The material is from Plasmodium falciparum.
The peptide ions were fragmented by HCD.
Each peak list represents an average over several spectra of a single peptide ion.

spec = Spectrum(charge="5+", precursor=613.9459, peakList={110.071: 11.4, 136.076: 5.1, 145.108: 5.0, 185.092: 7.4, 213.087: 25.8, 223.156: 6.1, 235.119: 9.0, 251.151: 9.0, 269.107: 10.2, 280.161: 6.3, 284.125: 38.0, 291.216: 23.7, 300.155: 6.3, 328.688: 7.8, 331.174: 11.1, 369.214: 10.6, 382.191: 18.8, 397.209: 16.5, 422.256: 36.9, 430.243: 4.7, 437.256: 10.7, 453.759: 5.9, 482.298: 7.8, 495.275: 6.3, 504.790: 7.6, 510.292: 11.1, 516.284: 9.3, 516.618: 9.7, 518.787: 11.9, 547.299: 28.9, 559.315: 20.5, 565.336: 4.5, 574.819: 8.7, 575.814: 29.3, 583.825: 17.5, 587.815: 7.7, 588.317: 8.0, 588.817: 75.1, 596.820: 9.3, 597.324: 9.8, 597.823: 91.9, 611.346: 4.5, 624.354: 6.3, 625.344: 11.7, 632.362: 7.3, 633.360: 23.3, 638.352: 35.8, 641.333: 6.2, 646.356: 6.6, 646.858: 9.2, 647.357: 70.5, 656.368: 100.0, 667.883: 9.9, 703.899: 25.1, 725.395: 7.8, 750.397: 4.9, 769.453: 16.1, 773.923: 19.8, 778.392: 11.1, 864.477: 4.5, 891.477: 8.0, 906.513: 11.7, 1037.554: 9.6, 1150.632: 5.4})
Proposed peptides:
#1 (itraq4)-ADVGK(itraq4)NYGTVLIPDALLMHLPHMK(itraq4) (0.99)
Calculated monoisotopic mass: 3064.6931 Da
Interpreted peaks: y4 = 656.368, b9(2+) = 597.823, b9-18(2+) = 588.817, b10(2+) = 647.357, internal PDA = 284.125, y2 = 422.256, b10-18(2+) = 638.352, b8(2+) = 547.299, internal PD = 213.087, b11(2+) = 703.899, y1 = 291.216, y3 = 559.315, y12(2+) = 773.923, internal LMH = 382.191, internal IPDA = 397.209, y5 = 769.453, b7(2+) = 518.787, y6 = 906.513, imm. H = 110.071, internal PDALL = 510.292, b2 = 331.174, b6(2+) = 437.256, internal MH = 269.107, y10(2+) = 667.883, y12(3+) isotope = 516.618, y7 = 1037.554, y12(3+) = 516.284, internal HL = 251.151, internal PH = 235.119, y11(2+) = 725.395, y4(2+) = 328.688, internal PD-28 = 185.092, y9(2+) = 632.362, internal LLMH = 495.275, y3(2+) = 280.161, internal DAL = 300.155, internal PDALLM = 641.333, internal HL-28 = 223.156, y6(2+) = 453.759, y8 = 1150.632, imm. Y = 136.076, cleaved tag = 145.108, b3 = 430.243